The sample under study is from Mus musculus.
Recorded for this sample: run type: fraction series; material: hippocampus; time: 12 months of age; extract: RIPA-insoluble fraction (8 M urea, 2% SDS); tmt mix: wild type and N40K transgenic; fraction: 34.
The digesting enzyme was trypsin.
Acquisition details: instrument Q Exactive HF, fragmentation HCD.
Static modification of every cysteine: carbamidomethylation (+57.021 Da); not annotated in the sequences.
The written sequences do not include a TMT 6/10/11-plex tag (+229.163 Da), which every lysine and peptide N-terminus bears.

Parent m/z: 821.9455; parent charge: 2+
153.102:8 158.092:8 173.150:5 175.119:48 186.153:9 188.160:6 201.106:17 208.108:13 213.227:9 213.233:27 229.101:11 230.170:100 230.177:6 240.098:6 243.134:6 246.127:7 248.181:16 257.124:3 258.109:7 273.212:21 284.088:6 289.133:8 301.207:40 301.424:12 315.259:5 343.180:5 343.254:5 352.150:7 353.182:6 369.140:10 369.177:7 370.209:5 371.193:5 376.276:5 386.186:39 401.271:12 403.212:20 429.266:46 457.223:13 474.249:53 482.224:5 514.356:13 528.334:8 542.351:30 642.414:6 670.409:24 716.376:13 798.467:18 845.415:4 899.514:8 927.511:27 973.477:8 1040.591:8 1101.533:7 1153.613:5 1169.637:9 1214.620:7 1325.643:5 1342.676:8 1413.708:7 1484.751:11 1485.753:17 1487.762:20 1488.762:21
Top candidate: AQLQQELEAPMR (99%)
PTMs: only the fixed ones
Error: +3.2 ppm
Explained intensity: 72%
Cleavages seen: 10 of 11
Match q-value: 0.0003
Protein match: Centrosomal protein of 83 kDa (Cep83, Q9D5R3)
Position in protein: 111-122
Stretches of unproven order: P10-M11
Annotated peaks: intact tag at 230.170 | y4 at 474.249 | y1 at 175.119 | b2 at 429.266 | b1 at 301.207 | y3-NH3 at 386.186 | b3 at 542.351 | b6 at 927.511 | b4 at 670.409 | a1 at 273.212 | y3 at 403.212 | b5 at 798.467 | int(PM-CO) at 201.106 | y4-NH3 at 457.223 | y6 at 716.376 | a3 at 514.356 | a2 at 401.271 | int(PM) at 229.101 | b8 at 1169.637 | y2-NH3 at 289.133 | y11 at 1342.676 | y1-NH3 at 158.092 | b7 at 1040.591 | a6 at 899.514 | y8 at 973.477 | y10 at 1214.620 | int(QE) at 258.109 | y9 at 1101.533 | int(EL) at 243.134 | int(QE-H2O) at 240.098 | a4 at 642.414 | int(QEL-H2O) at 353.182 | int(QLQ) at 370.209 | int(QEL) at 371.193 | y11-NH3 at 1325.643 | y7 at 845.415 | int(QQ) at 257.124